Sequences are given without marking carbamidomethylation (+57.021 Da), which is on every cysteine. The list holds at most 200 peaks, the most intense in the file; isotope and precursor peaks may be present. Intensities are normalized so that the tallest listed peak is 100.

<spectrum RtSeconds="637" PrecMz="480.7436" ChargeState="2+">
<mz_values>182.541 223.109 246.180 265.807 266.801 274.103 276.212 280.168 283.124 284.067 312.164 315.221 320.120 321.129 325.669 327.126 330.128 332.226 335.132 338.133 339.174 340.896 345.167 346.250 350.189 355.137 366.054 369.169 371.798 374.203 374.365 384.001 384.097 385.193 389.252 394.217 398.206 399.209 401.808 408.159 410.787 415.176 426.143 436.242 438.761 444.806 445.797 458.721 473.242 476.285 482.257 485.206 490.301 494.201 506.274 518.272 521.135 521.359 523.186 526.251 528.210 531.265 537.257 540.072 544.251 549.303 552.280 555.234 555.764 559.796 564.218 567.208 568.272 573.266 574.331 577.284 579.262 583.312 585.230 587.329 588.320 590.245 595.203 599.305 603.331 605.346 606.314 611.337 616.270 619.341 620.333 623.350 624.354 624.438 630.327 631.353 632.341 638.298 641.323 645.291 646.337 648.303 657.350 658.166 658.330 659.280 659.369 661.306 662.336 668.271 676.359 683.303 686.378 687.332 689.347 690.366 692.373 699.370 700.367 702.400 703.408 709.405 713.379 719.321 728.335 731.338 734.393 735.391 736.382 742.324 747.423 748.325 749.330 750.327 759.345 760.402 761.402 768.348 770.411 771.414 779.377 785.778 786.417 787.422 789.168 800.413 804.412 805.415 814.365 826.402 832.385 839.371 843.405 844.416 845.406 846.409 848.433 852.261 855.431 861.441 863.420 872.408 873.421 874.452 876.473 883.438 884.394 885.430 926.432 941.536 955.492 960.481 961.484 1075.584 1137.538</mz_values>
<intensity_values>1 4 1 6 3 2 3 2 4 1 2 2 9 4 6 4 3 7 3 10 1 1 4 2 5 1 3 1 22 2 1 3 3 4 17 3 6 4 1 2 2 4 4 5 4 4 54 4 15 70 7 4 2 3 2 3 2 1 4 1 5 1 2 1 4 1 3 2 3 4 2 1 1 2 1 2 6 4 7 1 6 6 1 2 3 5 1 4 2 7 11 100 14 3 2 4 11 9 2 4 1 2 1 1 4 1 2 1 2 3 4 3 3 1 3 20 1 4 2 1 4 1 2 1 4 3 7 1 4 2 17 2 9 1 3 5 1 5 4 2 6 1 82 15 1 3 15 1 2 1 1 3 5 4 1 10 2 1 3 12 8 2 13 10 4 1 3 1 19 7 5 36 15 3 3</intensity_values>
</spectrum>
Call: SSYFSGGKK 99%
Modified residues: none | Formula: C43H65N11O14 | Theoretical neutral mass: 959.4712 Da | Precursor mass error: +1.5 ppm | Protein: SusC-like TonB-dependent receptor (Fjoh_4671, A5FAV4) | Species: Flavobacterium johnsoniae | Measured neutral mass: 959.473 Da | Order not fixed by the main ion series: G7-K8
Matched peaks: 623.35 (y6), 786.42 (y7), 476.29 (y5), 960.48 (precursor), 389.25 (y4), 787.42 (y7 M+1), 961.48 (precursor M+1), 624.35 (y6 M+1), 338.13 (b3), 320.12 (b3-H2O), 332.23 (y3), 605.35 (y6-H2O), 485.21 (b4), 385.19 (y7-NH3++), 855.43 (y8-H2O), 668.27 (b7-H2O), 814.37 (b8), 606.31 (y6-NH3)

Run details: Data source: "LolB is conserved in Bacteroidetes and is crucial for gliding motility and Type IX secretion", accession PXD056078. Biological source: Flavobacterium johnsoniae. Digestion: trypsin. Acquisition was done on timsTOF Pro.